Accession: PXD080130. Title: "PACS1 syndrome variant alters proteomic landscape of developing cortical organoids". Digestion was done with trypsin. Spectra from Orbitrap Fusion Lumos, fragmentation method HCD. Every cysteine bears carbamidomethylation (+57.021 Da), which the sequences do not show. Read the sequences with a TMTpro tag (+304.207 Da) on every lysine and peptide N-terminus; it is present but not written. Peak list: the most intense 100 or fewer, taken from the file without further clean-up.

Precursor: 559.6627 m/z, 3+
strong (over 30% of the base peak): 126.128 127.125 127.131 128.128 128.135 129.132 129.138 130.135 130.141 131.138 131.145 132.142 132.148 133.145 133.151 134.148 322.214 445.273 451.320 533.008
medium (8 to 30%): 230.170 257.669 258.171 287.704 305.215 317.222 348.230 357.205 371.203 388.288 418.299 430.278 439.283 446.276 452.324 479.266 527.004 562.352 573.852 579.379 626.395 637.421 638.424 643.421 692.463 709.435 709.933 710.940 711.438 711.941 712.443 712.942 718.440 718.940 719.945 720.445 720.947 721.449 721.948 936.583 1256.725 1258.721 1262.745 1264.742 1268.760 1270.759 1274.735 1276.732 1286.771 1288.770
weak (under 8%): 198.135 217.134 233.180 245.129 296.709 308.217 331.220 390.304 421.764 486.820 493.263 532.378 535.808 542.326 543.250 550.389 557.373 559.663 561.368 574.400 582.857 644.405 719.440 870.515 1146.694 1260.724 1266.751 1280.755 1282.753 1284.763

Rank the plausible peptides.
{"LRS[+79.9663]PFLQK": "99%"}

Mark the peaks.
- 451.320: y(1)
- 579.379: y(2)
- 692.463: y(3)
- 936.583: y(5)
- 418.299: b(1)
- 574.400: b(2)
- 287.704: b(2)^2+
- 371.203: b(3)^2+
- 493.263: b(5)^2+
- 561.368: y(2)-18
- 562.352: y(2)-17
- 557.373: b(2)-17
- 643.421: b(3)-98
- 322.214: b(3)-98^2+
- 390.304: a(1)
- 527.004: precursor-98^3+
- 559.663: precursor^3+
- 305.215: tag ion
- 126.128: reporter
- 127.125: reporter
- 127.131: reporter
- 128.128: reporter
- 128.135: reporter
- 129.132: reporter
- 129.138: reporter
- 130.135: reporter
- 130.141: reporter
- 131.138: reporter
- 131.145: reporter
- 132.142: reporter
- 132.148: reporter
- 133.145: reporter
- 133.151: reporter
- 134.148: reporter
- 452.324: y(1) iso1

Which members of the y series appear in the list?
y1, y2, y3 and y5.

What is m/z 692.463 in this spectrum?
What appears at m/z 692.463 is y(3), namely the last 3 residues (LQK), charge 1+.